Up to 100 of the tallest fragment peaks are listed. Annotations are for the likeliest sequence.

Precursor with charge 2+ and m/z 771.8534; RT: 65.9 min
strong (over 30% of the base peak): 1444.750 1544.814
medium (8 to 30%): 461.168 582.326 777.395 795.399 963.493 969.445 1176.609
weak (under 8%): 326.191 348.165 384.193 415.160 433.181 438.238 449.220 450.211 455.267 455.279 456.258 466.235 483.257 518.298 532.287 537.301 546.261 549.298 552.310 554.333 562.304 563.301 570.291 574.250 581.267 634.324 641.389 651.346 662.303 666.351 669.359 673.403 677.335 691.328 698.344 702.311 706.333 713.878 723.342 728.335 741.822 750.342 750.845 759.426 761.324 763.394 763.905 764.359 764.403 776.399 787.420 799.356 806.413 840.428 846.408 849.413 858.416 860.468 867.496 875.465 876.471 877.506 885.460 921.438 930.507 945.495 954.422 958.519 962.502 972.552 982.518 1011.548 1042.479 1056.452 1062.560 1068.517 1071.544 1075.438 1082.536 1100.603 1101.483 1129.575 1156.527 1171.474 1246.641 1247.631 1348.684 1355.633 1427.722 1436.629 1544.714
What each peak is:
y7: 969.45
b4: 461.17
y6-H2O: 777.40
y6: 795.40
y3: 466.24
b5: 574.25
y8: 1082.54
y4: 581.27
Candidate sequences:
1) (-17.03)-QGEYIC(+71.04)TLDYQR, good
Modified residues: cyclisation to pyroglutamate on the N-terminus and propionamide on C6 | Elemental formula: C67H99N17O23S | Monoisotopic mass: 1541.6820 Da | Precursor mass error: +6.6 ppm | Backbone bonds with an ion: 5 of 11 | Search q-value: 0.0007 | From protein: Actin-binding LIM protein 2 (ABLIM2, Q6H8Q1) | Taxon: Homo sapiens | Measured neutral mass: 1541.692 Da

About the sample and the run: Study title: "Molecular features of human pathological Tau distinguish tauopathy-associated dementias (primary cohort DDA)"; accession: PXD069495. Sample: Homo sapiens. Conditions of this sample: material: cerebral cortex; clinical group: Alzheimer disease; extract: sarkosyl-insoluble fraction. Proteolysis: trypsin. The experiment used timsTOF Pro as its mass spectrometer.